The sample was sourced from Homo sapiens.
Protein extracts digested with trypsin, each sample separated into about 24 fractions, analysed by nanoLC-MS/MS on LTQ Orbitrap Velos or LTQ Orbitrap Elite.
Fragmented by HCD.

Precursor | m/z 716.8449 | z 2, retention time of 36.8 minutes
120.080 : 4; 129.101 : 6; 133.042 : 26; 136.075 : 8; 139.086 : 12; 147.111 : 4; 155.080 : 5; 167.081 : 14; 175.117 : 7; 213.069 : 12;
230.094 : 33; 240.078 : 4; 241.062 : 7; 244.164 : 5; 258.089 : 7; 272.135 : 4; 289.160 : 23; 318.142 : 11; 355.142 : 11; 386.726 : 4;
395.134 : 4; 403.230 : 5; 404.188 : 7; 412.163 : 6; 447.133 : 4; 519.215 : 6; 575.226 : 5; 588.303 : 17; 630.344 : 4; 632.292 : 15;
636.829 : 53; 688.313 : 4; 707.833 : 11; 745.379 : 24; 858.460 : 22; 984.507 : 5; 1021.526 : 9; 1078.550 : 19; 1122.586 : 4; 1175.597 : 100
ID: C[+57.0215]PPGYILLDDNR, probability 0.99
Mass error: -4.5 ppm | Share of listed intensity explained: 82% | Source protein: Fibulin-5 (FBLN5, Q9UBX5) | Location: 273-284 | Protein's organism: Homo sapiens | Residues whose order the peaks leave open: none
Assigned peaks: {"y1": 175.117, "y2": 289.160, "y3": 404.188, "y4": 519.215, "y5": 632.292, "y6": 745.379, "y7": 858.460, "y8": 1021.526, "y9": 1078.550, "y10": 1175.597, "y10++": 588.303, "y11++": 636.829, "b2": 258.089, "b3": 355.142, "b4": 412.163, "b5": 575.226, "b6": 688.313, "y2-NH3": 272.135, "b2-H2O": 240.078, "a1": 133.042, "a2": 230.094, "p-H2O++": 707.833, "int PG": 155.080, "int PGY": 318.142, "imm(Y)": 136.075}